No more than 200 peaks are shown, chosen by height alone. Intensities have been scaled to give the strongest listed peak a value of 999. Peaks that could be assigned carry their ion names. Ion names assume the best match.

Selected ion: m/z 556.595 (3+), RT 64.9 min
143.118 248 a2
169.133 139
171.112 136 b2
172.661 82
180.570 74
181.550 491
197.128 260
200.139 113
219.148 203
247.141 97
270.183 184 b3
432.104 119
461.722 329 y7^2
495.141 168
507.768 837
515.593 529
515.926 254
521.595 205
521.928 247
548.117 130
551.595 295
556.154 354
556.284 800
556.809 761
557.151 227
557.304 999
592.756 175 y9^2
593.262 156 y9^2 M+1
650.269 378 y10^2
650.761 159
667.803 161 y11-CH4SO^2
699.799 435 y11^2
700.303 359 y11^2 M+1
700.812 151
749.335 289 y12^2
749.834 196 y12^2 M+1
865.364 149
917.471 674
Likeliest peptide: GLVVDM[Oxidation]N[Deamidated]GFEEERR - 0.90
Modifications: oxidation on M6 and deamidation on N7 | Elemental formula: C69H110N20O26S | Backbone bonds with an ion: 5 of 13 | Protein: Alanine--tRNA ligase, cytoplasmic (Aars1, Q8BGQ7) | Location: 433-446 | Measured neutral mass: 1666.763 Da | Order not shown by the fragments: G1-L2, M6-N7, G8-R14

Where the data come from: The analysed material came from Mus musculus. Sample details: strain: immortalized bone-marrow-derived macrophages (iBMDM); material: cells; genotype: AOAH knockout; treatment: Pam3CSK4 priming then transfected Kdo2-lipid A (double stimulation); time: 6 h priming then 24 h transfection. Proteolysis was carried out with trypsin. The mass spectrometer used was LTQ Orbitrap Elite, with HCD as the fragmentation method.